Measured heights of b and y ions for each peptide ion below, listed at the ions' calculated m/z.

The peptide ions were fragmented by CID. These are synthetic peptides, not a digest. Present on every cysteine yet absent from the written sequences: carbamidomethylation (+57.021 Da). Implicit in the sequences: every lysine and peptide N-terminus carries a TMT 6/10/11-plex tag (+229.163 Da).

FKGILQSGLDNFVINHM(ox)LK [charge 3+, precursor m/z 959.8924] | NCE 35
(890.014,100.0) "b12++",(376.276,85.7) "y1+",(1053.112,85.7) "b15++",(816.480,71.4) "b11++"
(887.497,71.4) "y5+",(996.090,71.4) "b14++",(1360.761,71.4) "y9+",(489.360,57.1) "y2+"
(759.458,57.1) "b10++",(823.450,57.1) "y12++",(1517.909,57.1) "b10+",(773.454,42.8) "y4+"
(904.602,42.8) "b4+",(930.996,42.8) "y14++",(1000.581,42.8) "y6+",(1121.641,42.8) "b16++"
(1251.701,42.8) "b18++",(573.376,28.6) "b6++",(636.395,28.6) "y3+",(680.884,28.6) "y9++"
(701.945,28.6) "b9++",(1099.650,28.6) "y7+",(645.403,14.3) "b8++",(734.497,14.3) "b2+"
(791.518,14.3) "b3+",(866.966,14.3) "y13++",(1017.686,14.3) "b5+",(1145.745,14.3) "b6+"
(1195.159,14.3) "b17++",(1251.219,14.3) "y18++"

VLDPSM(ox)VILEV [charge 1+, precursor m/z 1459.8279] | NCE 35
(557.350,100.0) "b3+",(1342.749,84.0) "b10+",(1213.706,52.0) "b9+",(1100.622,48.0) "b8+"
(987.538,29.0) "b7+",(903.486,15.0) "y8+",(888.470,11.0) "b6+",(741.434,7.0) "b5+"
(442.323,4.0) "b2+",(1018.513,2.0) "y9+",(1131.597,2.0) "y10+",(806.433,1.0) "y7+"

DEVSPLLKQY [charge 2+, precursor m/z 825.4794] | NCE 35
(734.942,100.0) "b9++",(670.913,91.0) "b8++",(990.619,78.0) "y6+",(1077.651,73.0) "y7+"
(474.240,62.0) "b2+",(660.340,47.0) "b4+",(573.308,46.0) "b3+",(345.197,33.0) "b1+"
(667.398,33.0) "y3+",(1176.719,33.0) "y8+",(983.561,23.0) "b7+",(870.477,21.0) "b6+"
(1305.762,20.0) "y9+",(780.482,19.0) "y4+",(893.566,6.0) "y5+",(310.140,2.0) "y2+"
(447.287,2.0) "y5++",(757.393,2.0) "b5+"

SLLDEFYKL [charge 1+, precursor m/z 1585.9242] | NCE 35
(1454.830,100.0) "b8+",(928.534,52.0) "y5+",(658.397,25.0) "b4+",(1097.572,24.0) "b7+"
(934.508,22.0) "b6+",(799.492,16.0) "y4+",(787.440,15.0) "b5+",(1043.561,11.0) "y6+"
(652.423,10.0) "y3+",(1269.729,10.0) "y8+",(1156.645,8.0) "y7+",(489.360,6.0) "y2+"
(543.370,4.0) "b3+"

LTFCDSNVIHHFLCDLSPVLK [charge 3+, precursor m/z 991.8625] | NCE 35
(1044.995,100.0) "b15++",(685.481,68.8) "y4+",(885.597,62.3) "y6+",(907.466,50.8) "b13++"
(1279.655,50.8) "b9+",(1101.537,47.5) "b16++",(866.428,44.3) "b5+",(1145.053,44.3) "b17++"
(772.513,42.6) "y5+",(1420.807,41.0) "y10+",(1054.580,39.4) "y16++",(1273.739,39.4) "y9+"
(850.924,37.7) "b12++",(954.042,37.7) "y14++",(1160.655,37.7) "y8+",(376.276,36.1) "y1+"
(777.390,32.8) "b11++",(1299.656,32.8) "b20++",(847.966,31.2) "y12++",(1416.714,29.5) "b10+"
(708.861,24.6) "b10++",(779.437,24.6) "y11++",(1166.571,24.6) "b8+",(489.360,21.3) "y2+"
(1316.167,21.3) "y20++",(1243.114,16.4) "b19++",(1000.624,14.8) "y7+",(751.401,13.1) "b4+"
(1067.503,13.1) "b7+",(904.508,11.5) "y13++",(953.460,9.8) "b6+",(1265.643,9.8) "y19++"
(343.254,8.2) "b1+",(588.428,8.2) "y3+",(710.907,8.2) "y10++",(1193.580,8.2) "b18++"
(1557.866,8.2) "y11+",(1112.093,6.6) "y17++",(1808.009,6.6) "y13+",(591.370,4.9) "b3+"
(1192.109,4.9) "y18++",(1694.925,4.9) "y12+",(443.302,3.3) "y6++",(500.816,3.3) "y7++"
(1011.064,3.3) "y15++",(444.302,1.6) "b2+",(580.831,1.6) "y8++",(637.373,1.6) "y9++"
(1553.773,1.6) "b11+",(1700.842,1.6) "b12+"